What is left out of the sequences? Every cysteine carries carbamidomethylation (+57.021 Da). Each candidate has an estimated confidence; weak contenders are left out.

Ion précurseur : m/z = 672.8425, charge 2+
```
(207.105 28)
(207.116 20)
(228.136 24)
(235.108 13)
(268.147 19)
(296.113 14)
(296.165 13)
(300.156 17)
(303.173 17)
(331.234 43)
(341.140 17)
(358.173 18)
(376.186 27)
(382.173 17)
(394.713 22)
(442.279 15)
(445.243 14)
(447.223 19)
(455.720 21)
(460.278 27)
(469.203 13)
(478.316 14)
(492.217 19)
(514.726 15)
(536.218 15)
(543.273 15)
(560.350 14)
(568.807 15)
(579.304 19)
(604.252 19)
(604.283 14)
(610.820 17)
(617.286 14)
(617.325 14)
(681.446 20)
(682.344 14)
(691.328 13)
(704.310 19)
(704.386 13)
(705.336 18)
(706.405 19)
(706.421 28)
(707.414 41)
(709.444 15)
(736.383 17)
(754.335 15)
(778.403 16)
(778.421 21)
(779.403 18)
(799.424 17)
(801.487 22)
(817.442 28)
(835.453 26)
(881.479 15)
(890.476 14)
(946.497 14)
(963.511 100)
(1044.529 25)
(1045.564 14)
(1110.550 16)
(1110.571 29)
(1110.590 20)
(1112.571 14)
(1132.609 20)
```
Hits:
1. SFFEQFVEAIK (98%)
Precursor error: -4.2 ppm; Cleavages seen: 5 of 10; Precursor neutral mass: 1343.670 Da; Stretches of unproven order: S1-F2, E4-Q5, F6-V7, A9-K11
Explained peaks:
m/z 331.234: y3
m/z 460.278: y4
m/z 706.421: y6
m/z 963.511: y8
m/z 1110.590: y9
m/z 235.108: b2
m/z 382.173: b3
m/z 817.442: y7-NH3
m/z 946.497: y8-NH3
m/z 207.116: a2
m/z 300.156: internal VEA
m/z 376.186: internal FVE
m/z 447.223: internal FVEA

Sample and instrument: Material from Homo sapiens was analysed. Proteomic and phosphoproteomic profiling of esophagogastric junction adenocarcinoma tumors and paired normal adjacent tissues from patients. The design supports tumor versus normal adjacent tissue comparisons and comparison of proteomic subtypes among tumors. Sample details: material: esophagogastric junction tissue. Peptides were produced with trypsin as the protease. The peptides were measured on autoflex.